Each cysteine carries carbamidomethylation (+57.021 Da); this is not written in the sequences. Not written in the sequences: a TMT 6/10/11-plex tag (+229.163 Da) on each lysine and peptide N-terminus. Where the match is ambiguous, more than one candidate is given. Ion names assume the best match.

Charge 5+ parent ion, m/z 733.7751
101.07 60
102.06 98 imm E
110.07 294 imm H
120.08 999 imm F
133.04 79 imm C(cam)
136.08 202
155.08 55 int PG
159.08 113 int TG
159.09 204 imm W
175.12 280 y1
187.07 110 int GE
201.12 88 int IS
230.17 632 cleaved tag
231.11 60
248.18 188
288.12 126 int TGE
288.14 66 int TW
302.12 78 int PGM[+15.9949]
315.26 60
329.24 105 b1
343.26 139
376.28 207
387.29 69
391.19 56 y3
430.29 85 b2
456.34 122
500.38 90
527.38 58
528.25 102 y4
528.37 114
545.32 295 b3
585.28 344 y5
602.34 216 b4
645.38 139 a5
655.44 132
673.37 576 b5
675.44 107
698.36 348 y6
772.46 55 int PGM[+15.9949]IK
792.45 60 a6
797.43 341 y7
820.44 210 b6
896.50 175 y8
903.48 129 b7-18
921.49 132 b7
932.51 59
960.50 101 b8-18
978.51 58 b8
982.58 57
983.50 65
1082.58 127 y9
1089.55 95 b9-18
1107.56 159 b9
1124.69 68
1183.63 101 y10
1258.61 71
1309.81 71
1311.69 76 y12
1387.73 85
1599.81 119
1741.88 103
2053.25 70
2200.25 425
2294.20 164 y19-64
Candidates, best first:
1) VTN[+0.9840]GAFTGEISPGM[+15.9949]IKDCGATWVVLGHSER [strong, 85%]
2) VTN[+0.9840]GAFTGEISP[+15.9949]GMIKDCGATWVVLGHSER [very weak, 10%]
Positional isomers that this scan does not fully resolve.
PTMs: deamidation on N3 and oxidation on M14; Calculated mass: 3663.8431 Da; Precursor error: -1.1 ppm; Backbone bonds with an ion: 19 of 29; Protein: Triosephosphate isomerase (TPI1, P60174); Location: 70-99; Residues whose order the peaks leave open: I10-C18, G19-A20, S28-E29

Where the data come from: Sample origin: Homo sapiens. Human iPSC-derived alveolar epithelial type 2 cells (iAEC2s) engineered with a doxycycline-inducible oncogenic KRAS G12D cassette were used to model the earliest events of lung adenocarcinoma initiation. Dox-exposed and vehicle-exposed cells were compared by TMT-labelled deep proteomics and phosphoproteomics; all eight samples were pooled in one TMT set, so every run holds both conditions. Recorded for this sample: strain: iPSC line with NKX2-1 GFP and SFTPC tdTomato reporters; material: iPSC-derived alveolar epithelial type 2 cells; genotype: doxycycline-inducible KRAS G12D in AAVS1; extract: whole proteome; tmt mix: doxycycline vs vehicle. Proteins were proteolysed with trypsin. Instrument: Q Exactive HF-X. Where isotope peaks gave a fragment's charge, it was converted to its singly charged m/z.